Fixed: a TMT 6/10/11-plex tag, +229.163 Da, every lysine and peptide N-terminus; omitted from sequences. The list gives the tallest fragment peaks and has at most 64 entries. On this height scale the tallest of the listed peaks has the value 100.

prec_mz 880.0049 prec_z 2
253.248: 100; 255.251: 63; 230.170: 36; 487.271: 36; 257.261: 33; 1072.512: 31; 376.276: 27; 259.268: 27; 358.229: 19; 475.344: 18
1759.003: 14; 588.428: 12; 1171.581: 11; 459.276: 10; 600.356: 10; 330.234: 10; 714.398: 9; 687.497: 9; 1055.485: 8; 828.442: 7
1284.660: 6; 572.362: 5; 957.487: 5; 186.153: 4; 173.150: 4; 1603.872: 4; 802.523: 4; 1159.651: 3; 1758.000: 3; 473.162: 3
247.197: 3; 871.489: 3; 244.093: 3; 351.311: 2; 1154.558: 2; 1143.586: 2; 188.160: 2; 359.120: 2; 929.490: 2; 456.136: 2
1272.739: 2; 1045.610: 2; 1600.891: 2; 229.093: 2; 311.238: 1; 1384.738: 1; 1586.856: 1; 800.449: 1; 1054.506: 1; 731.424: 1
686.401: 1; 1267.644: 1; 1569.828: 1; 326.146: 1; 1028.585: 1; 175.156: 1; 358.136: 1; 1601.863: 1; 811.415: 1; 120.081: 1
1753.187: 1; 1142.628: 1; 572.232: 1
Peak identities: tag ion at 230.170, a1 at 330.234, internal NEN at 358.136, b1 at 358.229, internal S[+27.9949]NE at 359.120, y1 at 376.276, a2 at 459.276, internal S[+27.9949]NEN at 473.162, y2 at 475.344, b2 at 487.271, a3 at 572.362, y3 at 588.428, b3 at 600.356, y4 at 687.497, b5-H2O at 811.415, precursor-NH3++ at 871.489, b7-H2O at 1054.506, b7-NH3 at 1055.485, b7 at 1072.512, y8-NH3 at 1142.628, a8 at 1143.586, b8-NH3 at 1154.558, y8 at 1159.651, b8 at 1171.581, b9-NH3 at 1267.644, y9 at 1272.739, b9 at 1284.660, precursor at 1759.003
Proposed sequence: QELS[+27.9949]NENVLVK (tentative) / QELNS[+27.9949]ENVLVK (tentative)
These differ by one swap of neighbours.
Measured neutral mass: 1757.995 Da

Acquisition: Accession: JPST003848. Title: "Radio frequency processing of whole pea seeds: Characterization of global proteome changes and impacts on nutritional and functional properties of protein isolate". The sample was prepared from Lathyrus oleraceus subsp. oleraceus. Recorded for this sample: material: seed protein isolate. Peptides were generated by digestion with trypsin. Data acquired on Q Exactive.